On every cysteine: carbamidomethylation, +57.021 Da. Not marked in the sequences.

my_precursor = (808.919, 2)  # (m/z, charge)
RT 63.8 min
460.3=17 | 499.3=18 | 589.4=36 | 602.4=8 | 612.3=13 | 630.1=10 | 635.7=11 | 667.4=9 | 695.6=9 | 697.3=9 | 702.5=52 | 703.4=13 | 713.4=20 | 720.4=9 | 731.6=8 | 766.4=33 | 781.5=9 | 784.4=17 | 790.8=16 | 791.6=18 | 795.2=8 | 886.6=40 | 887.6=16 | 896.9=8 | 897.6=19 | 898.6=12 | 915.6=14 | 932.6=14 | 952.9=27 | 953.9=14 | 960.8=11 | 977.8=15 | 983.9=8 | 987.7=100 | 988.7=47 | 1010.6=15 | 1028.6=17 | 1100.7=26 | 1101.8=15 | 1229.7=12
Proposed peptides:
  EEEEITALIEALEK (99%)
Modified residues: none
Theoretical neutral mass: 1615.8192 Da
From protein: UPF0122 protein YlxM (ylxM, P37104)
Residues: 95-108
Taxon: Bacillus subtilis
Neutral mass: 1615.823 Da
Order not shown by the fragments: A7-L8, A11-K14
Peaks accounted for:
460.3 → y4
589.4 → y5
702.5 → y6
886.6 → y8
987.7 → y9
1100.7 → y10
1229.7 → y11
915.6 → b8
1028.6 → b9
499.3 → b4-H2O
612.3 → b5-H2O
713.4 → b6-H2O
784.4 → b7-H2O
897.6 → b8-H2O
1010.6 → b9-H2O
602.4 → a5
703.4 → y6 iso1
887.6 → y8 iso1
898.6 → b8-H2O iso1
988.7 → y9 iso1
1101.8 → y10 iso1

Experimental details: Material from Bacillus subtilis subsp. subtilis str. 168 was analysed. The sample: strain: 168 trp+; material: cells (intracellular proteins); extract: Lys-C digest; method: LTQ Orbitrap Elite, CID. These are CID spectra. Fragment masses are of low resolution, good to about 0.5 m/z.